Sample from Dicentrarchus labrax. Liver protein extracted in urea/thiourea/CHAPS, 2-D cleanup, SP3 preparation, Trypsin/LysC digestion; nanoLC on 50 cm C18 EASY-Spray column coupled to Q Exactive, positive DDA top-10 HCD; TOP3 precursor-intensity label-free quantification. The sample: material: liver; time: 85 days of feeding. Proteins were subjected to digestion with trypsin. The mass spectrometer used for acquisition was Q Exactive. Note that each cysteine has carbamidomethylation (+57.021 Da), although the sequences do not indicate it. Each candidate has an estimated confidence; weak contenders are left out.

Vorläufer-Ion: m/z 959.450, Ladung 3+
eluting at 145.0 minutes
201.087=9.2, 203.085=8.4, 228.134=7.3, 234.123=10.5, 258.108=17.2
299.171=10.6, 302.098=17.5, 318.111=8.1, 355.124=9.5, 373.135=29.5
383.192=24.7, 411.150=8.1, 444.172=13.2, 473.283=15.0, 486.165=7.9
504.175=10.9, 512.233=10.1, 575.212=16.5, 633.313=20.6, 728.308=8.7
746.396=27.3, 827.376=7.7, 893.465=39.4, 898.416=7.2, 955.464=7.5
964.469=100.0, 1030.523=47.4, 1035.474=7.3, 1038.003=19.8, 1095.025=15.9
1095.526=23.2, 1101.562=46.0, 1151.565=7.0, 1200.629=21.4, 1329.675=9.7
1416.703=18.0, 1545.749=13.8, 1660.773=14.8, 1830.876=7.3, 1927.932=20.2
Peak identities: 473.283 y4, 633.313 y5 +C, 746.396 y6 +L, 893.465 y7 +F, 1030.523 y8 +H, 1101.562 y9 +A, 1200.629 y10 +V, 1329.675 y11 +E, 1416.703 y12 +S, 1545.749 y13 +E, 1660.773 y14 +D, 1830.876 y16 +GL, 1927.932 y17 +P, 964.469 y17²⁺, 1038.003 y18²⁺ +F, 1095.025 y19²⁺ +N, 1151.565 y20²⁺ +I, 203.085 b2 +AM, 318.111 b3 +D, 504.175 b5 +GE, 575.212 b6 +A, 955.464 y17-H2O²⁺, 486.165 b5-H2O, 201.087 int(EA), 228.134 int(IN), 258.108 int(GEA), 299.171 int(AIN), 302.098 int(DGE), 373.135 int(DGEA), 383.192 int(PGLD), 512.233 int(PGLDE), 1095.526 y19²⁺+i
Top candidate: AMDGEAINFPGLDESEVAHFLCGLQR (very strong, 99%)
Chemical formula: C124H190N34O41S2
Calculated monoisotopic mass: 2875.3269 Da
Matched intensity: 90%
Bonds covered: 19 of 25